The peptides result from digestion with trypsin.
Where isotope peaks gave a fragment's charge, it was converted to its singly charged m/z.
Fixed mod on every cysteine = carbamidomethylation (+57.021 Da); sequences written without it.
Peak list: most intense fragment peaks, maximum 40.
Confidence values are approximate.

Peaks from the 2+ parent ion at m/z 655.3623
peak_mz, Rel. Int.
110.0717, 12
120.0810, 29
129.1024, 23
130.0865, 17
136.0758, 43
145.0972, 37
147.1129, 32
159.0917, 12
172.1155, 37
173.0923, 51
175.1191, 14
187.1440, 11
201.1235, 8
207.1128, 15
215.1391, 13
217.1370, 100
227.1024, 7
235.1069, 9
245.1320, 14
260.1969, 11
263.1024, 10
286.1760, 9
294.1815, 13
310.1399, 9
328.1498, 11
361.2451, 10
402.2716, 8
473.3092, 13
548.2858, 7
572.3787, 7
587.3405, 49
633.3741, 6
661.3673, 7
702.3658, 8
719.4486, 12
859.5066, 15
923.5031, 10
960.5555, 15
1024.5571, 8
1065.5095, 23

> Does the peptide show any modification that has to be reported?
Yep: oxidation on M6.

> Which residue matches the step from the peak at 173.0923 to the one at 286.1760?
The spacing of 113.0837 matches leucine or isoleucine (L/I), whose residue mass is 113.0841.

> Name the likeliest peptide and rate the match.
TALTGM(ox)FVAAAIK
ID confidence: 99%

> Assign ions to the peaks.
Imm-F at 120.0810, y1-H2O at 129.1024, y1-NH3 at 130.0865, a2 at 145.0972, y1 at 147.1129, b2 at 173.0923, y2 at 260.1969, b3 at 286.1760, y4 at 402.2716, y5 at 473.3092, y6 at 572.3787, y7 at 719.4486, y9-CH4SO at 859.5066, y9 at 923.5031, y10-CH4SO at 960.5555, y10 at 1024.5571

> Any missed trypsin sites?
It has none.